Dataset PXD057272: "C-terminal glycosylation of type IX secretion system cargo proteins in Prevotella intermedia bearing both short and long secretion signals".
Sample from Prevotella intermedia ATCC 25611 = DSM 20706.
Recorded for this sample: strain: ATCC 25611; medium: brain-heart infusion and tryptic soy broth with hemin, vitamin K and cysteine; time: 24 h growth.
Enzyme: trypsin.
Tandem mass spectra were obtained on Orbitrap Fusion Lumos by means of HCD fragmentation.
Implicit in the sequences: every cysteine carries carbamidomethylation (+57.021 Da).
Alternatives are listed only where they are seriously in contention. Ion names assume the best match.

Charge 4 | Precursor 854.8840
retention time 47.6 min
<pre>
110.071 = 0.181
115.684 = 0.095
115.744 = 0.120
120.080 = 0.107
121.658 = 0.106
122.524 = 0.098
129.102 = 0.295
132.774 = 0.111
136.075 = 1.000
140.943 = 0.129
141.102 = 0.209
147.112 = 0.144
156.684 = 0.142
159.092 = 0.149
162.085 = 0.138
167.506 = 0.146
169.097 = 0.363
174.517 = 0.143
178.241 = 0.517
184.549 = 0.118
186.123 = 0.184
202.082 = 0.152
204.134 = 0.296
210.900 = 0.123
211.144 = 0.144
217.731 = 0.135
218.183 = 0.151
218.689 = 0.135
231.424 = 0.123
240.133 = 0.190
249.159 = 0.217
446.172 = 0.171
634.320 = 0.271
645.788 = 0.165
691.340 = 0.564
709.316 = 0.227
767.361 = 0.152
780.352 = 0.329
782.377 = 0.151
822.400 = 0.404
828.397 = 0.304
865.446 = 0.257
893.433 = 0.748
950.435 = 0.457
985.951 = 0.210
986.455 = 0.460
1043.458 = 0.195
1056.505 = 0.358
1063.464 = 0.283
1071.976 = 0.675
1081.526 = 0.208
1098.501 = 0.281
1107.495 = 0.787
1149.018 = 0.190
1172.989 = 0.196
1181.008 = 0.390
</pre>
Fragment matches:
147.112,y1 +K
204.134,y2 +G
634.320,y6
691.340,y7 +G
828.397,y8 +H
950.435,y17++
985.951,y18++ +A
1043.458,y19++ +D
1071.976,y20++ +G
1107.495,y21++ +A
1181.008,y22++ +M(+15.99)
169.097,b2 +AP
240.133,b3 +A
780.352,b7
893.433,b8 +L
1056.505,b9 +Y
129.102,y1-H2O
186.123,y2-H2O
1063.464,y20-NH3++
1149.018,y22-CH4SO++
141.102,a2
865.446,a8
202.082,NS internal
709.316,PAFTEY internal
110.071,immonium H
120.080,immonium F
136.075,immonium Y
159.092,immonium W
986.455,y18++ M+1
Sequence: APAFTEYLYM(+15.99)AGDANSW(+31.99)SHSDILHGPAFDGK
Probability: 0.75